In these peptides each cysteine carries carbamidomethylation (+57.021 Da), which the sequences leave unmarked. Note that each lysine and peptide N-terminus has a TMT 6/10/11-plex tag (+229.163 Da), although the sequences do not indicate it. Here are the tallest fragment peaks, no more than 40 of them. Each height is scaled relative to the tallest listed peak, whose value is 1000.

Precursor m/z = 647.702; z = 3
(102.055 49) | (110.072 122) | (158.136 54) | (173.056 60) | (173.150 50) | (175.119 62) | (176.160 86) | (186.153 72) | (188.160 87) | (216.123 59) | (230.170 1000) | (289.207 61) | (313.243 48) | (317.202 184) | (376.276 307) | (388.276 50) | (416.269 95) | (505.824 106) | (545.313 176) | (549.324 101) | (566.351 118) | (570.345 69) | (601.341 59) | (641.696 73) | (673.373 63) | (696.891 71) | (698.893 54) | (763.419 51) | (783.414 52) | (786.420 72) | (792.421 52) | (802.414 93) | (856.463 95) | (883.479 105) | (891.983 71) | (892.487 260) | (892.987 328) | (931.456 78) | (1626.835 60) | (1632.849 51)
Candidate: SVEQEESKW[+3.9949]K
Confidence: very likely, 90%
Chemical formula: C77[13C]12H144N17[15N]3O27
Theoretical neutral mass: 1940.0823 Da
Matched intensity: 59%
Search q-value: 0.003
Observed mass: 1940.084 Da
Residues the ladder does not order: S7-K8
Peak identities:
- 102.055: imm. E
- 230.170: intact tag
- 289.207: a(1)
- 317.202: b(1)
- 376.276: y(1)
- 388.276: a(2)
- 416.269: b(2)
- 505.824: y(4)²⁺
- 545.313: b(3)
- 549.324: y(2)-NH3
- 566.351: y(2)
- 570.345: y(5)²⁺
- 641.696: precursor-H2O³⁺
- 673.373: b(4)
- 698.893: y(7)²⁺
- 763.419: y(8)²⁺
- 783.414: b(9)²⁺
- 802.414: b(5)
- 931.456: b(6)

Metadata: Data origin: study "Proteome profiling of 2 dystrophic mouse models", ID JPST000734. Sample from Mus musculus. Sample details: strain: C57BL/6 background; material: tibialis anterior muscle; health: mixed: healthy and Duchenne muscular dystrophy models; multiplexed genotypes: wild type, mdx, mdx52 (3 mice each); fraction: IEF fraction 72. Digest: trypsin. Setup: Q Exactive, HCD.